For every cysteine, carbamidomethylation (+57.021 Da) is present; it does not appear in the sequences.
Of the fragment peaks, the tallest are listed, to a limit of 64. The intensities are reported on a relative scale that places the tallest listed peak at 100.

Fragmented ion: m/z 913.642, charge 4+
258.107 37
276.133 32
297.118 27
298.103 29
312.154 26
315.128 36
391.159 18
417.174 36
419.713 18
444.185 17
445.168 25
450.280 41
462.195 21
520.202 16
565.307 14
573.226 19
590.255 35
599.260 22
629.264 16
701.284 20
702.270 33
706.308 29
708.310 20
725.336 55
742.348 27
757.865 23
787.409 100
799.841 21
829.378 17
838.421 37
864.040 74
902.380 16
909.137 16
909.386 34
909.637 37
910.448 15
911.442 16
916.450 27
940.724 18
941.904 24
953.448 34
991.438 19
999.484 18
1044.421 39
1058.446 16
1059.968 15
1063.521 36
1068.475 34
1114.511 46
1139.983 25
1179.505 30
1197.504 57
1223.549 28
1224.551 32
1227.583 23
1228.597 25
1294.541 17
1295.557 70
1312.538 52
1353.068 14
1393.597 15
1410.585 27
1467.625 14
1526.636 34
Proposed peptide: QADFQEIDDPVDCHVEQVDVDEDDICDRFK - 0.99
Chemical formula: C152H227N41O60S2
Share of listed intensity explained: 71%
Backbone bonds with an ion: 20 of 29
Protein: Calpain-2 catalytic subunit (LOC115597147, A0A671YMV5)
Location: 506-535
Taxon: Sparus aurata
Neutral mass: 3650.539 Da
Annotation: y21+++ (864.040), y21++ (1295.557), y9 (1197.504), y5 (725.336), y10 (1312.538), y3 (450.280), b9-H2O (1044.421), internal-QE (258.107), y6 (838.421), prec-NH3++++ M+1 (909.637), b3 (315.128), b5 (590.255), prec-NH3++++ (909.386), y8 (1068.475), y12 (1526.636), y7 (953.448), b6-NH3 (702.270), internal-FQ (276.133), y9-H2O (1179.505), b3-NH3 (298.103), y11++ (706.308), y23++ (1410.585), b3-H2O (297.118), internal-DPV (312.154), b4-NH3 (445.168), y18++ (1139.983), y15++ (941.904), y9++ (599.260), b4 (462.195), y5-NH3 (708.310), b6-H2O (701.284), y16++ (991.438), b5-NH3 (573.226), y23+++ (940.724), internal-DFQ (391.159), y6++ (419.713), b4-H2O (444.185), y10-H2O (1294.541), y22+++ (902.380), prec-H2O++++ (909.137), internal-DFQE (520.202), y17++ (1059.968), y11-H2O (1393.597), y22++ (1353.068), y4 (565.307)
Probably co-isolated: AYHEQLSVADITNACFEPANQMVK (3+, m/z 912.76): b5 (629.264), b6 (742.348), y7 (787.409), b7 (829.378), y8 (916.450), b9 (999.484), y9 (1063.521), b10 (1114.511), y10 (1223.549)

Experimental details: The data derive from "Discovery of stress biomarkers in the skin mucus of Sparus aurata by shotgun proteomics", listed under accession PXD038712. Species: Sparus aurata. For digestion, trypsin was used. Which instrument? Q Exactive.